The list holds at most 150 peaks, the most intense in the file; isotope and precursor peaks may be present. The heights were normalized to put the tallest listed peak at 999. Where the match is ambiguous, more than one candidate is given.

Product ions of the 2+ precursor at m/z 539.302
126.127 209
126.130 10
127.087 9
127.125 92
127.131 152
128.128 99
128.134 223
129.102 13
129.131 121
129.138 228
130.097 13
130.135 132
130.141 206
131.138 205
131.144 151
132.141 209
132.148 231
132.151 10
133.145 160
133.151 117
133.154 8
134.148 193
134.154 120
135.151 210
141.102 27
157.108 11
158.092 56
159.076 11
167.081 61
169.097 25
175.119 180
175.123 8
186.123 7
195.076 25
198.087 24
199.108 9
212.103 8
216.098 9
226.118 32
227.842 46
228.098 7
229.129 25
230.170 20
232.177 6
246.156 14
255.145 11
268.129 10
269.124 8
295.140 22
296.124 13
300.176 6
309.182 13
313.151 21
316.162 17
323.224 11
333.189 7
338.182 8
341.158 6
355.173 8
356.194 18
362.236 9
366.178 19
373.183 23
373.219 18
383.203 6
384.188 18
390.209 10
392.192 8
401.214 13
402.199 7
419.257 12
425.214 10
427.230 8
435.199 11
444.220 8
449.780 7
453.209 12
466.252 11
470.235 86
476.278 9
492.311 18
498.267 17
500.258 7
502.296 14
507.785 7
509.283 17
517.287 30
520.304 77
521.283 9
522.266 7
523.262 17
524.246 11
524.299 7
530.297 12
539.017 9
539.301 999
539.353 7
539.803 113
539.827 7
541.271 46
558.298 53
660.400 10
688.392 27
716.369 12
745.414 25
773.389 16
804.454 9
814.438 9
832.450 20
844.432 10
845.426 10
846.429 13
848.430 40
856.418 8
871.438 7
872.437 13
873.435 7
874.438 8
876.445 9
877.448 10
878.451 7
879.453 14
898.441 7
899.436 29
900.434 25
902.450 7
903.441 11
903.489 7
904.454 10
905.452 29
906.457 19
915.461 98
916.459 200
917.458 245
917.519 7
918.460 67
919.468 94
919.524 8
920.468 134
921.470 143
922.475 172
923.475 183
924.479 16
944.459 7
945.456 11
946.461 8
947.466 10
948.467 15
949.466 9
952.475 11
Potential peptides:
  [+304.2071]-GGTPAGSAR (near certain, 99%)
Mods: a TMTpro tag on the N-terminus
Chemical formula: C38[13C]7H77N13[15N]2O15
Explained intensity: 66%
Bond coverage: 7 of 8
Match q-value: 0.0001
Protein match: Dihydropyrimidinase-related protein 3 (DPYSL3, Q14195)
Observed mass: 1076.589 Da
Order not fixed by the main ion series: P4-A5
Assignments:
  175.119 y1
  246.156 y2
  333.189 y3
  390.209 y4
  558.298 y6
  716.369 y8
  362.236 b1
  419.257 b2
  520.304 b3
  688.392 b5
  745.414 b6
  832.450 b7
  903.489 b8
  157.108 y1-H2O
  158.092 y1-NH3
  229.129 y2-NH3
  316.162 y3-NH3
  373.183 y4-NH3
  444.220 y5-NH3
  541.271 y6-NH3
  502.296 b3-H2O
  814.438 b7-H2O
  492.311 a3
  660.400 a5
  804.454 a7
  530.297 p-H2O(2+)
  539.301 p(2+)
  198.087 int AGS-H2O
  216.098 int AGS
  226.118 int PAG
  313.151 int PAGS
  384.188 int PAGSA
  126.127 reporter
  126.130 reporter
  127.125 reporter
  127.131 reporter
  128.128 reporter
  128.134 reporter
  129.131 reporter
  129.138 reporter
  130.135 reporter
  130.141 reporter
  131.138 reporter
  131.144 reporter
  132.141 reporter
  132.148 reporter
  132.151 reporter
  133.145 reporter
  133.151 reporter
  133.154 reporter
  134.148 reporter
  134.154 reporter
  135.151 reporter
  539.803 p(2+) 13C

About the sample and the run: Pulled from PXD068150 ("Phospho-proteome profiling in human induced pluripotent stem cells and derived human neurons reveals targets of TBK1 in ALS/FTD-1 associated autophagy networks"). Taxonomy: Homo sapiens. The sample: method: TMTpro 18-plex, Orbitrap HCD MS2. Protease: trypsin. Peptide fragmentation: HCD.